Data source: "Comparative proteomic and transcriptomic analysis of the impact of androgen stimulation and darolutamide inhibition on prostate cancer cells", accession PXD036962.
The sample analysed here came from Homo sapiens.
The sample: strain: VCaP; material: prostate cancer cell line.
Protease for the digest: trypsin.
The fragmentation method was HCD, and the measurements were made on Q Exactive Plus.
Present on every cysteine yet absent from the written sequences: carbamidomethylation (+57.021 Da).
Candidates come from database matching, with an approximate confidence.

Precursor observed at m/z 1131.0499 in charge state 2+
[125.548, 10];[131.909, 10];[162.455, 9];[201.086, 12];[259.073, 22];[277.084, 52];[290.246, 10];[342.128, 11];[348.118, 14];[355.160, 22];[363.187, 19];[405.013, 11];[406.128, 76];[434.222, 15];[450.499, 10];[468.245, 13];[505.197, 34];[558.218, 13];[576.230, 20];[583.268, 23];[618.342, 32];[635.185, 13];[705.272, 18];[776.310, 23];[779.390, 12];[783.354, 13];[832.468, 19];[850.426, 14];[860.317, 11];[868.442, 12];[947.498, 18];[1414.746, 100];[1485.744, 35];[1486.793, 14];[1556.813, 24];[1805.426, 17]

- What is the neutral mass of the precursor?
  2260.085 Da, the result of (m/z minus 1.00728) times 2.

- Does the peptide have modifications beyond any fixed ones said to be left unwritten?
  Yes (oxidation on M1).

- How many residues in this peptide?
  Residues: 21.

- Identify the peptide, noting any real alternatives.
  M(ox)EEVAEAAPQELDTIALASEK
How sure: confident, 99%

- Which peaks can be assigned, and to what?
  201.086,internal AE
259.073,b_2-H2O
277.084,b_2
342.128,b_3-CH4SO
355.160,internal PQE
363.187,y_3
406.128,b_3
434.222,y_4
468.245,internal PQEL
505.197,b_4
558.218,b_5-H2O
576.230,b_5
583.268,internal PQELD
618.342,y_6
705.272,b_6
776.310,b_7
783.354,b_8-CH4SO
832.468,y_8
947.498,y_9
1414.746,y_13
1556.813,y_15

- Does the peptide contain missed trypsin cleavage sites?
  No missed sites.

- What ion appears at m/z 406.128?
  m/z 406.128 is labelled b_3, which refers to the first 3 residues (MEE), charge 1+.

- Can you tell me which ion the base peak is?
  It is y_13 at m/z 1414.746: the last 13 residues (PQELDTIALASEK), charge 1+.